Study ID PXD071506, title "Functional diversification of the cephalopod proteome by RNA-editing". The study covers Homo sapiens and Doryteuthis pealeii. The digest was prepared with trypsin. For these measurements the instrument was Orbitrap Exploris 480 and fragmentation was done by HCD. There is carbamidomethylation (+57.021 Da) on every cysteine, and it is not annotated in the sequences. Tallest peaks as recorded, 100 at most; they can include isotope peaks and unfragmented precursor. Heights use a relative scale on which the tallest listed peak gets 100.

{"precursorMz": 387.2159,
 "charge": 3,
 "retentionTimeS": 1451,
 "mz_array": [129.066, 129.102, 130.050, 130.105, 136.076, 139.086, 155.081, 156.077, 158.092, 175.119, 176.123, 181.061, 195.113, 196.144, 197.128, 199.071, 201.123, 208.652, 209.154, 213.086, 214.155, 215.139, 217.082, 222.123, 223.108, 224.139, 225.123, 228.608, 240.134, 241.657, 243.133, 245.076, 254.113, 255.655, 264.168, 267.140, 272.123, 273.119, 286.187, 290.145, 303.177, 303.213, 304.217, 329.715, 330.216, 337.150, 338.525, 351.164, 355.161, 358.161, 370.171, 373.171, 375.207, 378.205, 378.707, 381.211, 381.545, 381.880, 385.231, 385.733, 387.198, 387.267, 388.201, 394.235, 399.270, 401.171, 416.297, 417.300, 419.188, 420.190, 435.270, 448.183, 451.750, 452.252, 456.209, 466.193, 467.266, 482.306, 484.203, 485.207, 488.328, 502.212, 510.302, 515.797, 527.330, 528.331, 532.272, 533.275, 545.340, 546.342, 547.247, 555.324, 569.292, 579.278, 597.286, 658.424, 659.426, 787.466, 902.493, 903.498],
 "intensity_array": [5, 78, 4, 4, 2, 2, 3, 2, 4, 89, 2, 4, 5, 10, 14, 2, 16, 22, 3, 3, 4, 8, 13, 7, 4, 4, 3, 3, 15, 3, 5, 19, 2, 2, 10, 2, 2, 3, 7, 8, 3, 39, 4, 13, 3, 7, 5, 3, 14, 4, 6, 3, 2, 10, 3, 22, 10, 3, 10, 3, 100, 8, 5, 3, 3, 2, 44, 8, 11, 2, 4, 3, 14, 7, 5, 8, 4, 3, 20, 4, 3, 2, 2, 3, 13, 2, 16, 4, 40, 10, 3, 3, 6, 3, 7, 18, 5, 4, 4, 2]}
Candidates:
#1 KEDELELRK (0.50)
#2 EKDELELRK (0.50)
These differ by one swap of neighbours.
Precursor neutral mass: 1158.626 Da
Peaks accounted for for the first candidate: [(129.102, "y1-H2O+"), (130.105, "y1-H2O+ M+1"), (208.652, "y3++"), (209.154, "y3++ M+1"), (215.139, "internal EL-CO"), (217.082, "internal ED-CO"), (225.123, "internal EL-H2O"), (240.134, "b2-H2O+"), (243.133, "internal EL"), (245.076, "internal ED"), (264.168, "y4-H2O++"), (286.187, "y2-NH3+"), (303.213, "y2+"), (304.217, "y2+ M+1"), (329.715, "y5++"), (330.216, "y5++ M+1"), (355.161, "b3-H2O+"), (358.161, "internal DEL"), (373.171, "b3+"), (381.211, "p-H2O+++"), (381.545, "p-H2O+++ M+1"), (381.880, "p-H2O+++ M+2"), (385.231, "y6-H2O++"), (385.733, "y6-H2O++ M+1"), (394.235, "y6++"), (399.270, "y3-NH3+"), (416.297, "y3+"), (417.300, "y3+ M+1"), (451.750, "y7++"), (452.252, "y7++ M+1"), (484.203, "b4-H2O+"), (485.207, "b4-H2O+ M+1"), (502.212, "b4+"), (527.330, "y4-H2O+"), (528.331, "y4-H2O+ M+1"), (545.340, "y4+"), (546.342, "y4+ M+1"), (597.286, "b5-H2O+"), (658.424, "y5+"), (659.426, "y5+ M+1"), (787.466, "y6+"), (902.493, "y7+"), (903.498, "y7+ M+1")]